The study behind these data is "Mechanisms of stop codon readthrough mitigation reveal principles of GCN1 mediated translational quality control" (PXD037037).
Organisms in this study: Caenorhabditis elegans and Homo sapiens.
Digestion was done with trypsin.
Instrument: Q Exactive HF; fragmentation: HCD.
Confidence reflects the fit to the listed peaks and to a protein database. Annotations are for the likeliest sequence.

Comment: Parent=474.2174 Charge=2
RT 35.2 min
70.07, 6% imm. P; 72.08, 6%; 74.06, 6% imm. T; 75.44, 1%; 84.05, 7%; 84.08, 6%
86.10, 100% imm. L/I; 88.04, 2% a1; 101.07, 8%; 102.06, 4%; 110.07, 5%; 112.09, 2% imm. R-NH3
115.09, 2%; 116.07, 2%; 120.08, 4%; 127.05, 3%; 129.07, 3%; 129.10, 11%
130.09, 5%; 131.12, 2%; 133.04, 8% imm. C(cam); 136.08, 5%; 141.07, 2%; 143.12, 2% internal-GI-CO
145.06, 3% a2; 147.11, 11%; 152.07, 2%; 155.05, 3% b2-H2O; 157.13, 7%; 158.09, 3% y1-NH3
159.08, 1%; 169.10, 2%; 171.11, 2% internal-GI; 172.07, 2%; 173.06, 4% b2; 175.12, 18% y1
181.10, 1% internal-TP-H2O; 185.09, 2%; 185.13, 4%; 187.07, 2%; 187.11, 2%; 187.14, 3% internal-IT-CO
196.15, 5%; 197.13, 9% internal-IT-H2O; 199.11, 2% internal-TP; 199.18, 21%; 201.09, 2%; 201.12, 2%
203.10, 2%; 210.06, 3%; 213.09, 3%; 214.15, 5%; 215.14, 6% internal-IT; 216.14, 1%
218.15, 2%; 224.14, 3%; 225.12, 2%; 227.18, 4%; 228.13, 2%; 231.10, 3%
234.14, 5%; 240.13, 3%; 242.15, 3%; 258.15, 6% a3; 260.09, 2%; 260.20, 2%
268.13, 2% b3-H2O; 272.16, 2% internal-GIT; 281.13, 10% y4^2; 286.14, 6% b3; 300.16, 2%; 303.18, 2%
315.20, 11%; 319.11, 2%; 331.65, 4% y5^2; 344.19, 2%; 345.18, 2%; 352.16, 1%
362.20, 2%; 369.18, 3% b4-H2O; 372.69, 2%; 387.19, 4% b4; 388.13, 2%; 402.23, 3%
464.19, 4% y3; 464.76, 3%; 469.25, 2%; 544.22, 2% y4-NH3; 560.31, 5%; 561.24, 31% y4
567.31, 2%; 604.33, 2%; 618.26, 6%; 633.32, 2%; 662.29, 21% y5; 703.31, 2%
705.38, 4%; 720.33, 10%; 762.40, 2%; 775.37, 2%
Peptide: DGITPC(cam)Q(deam)R
Posterior probability: 0.95
Could also be: -
Theoretical neutral mass: 946.4178 Da
Precursor mass error: +2.5 ppm
Bond coverage: 5 of 7
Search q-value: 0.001
Stretches of unproven order: D1-G2, C6-Q7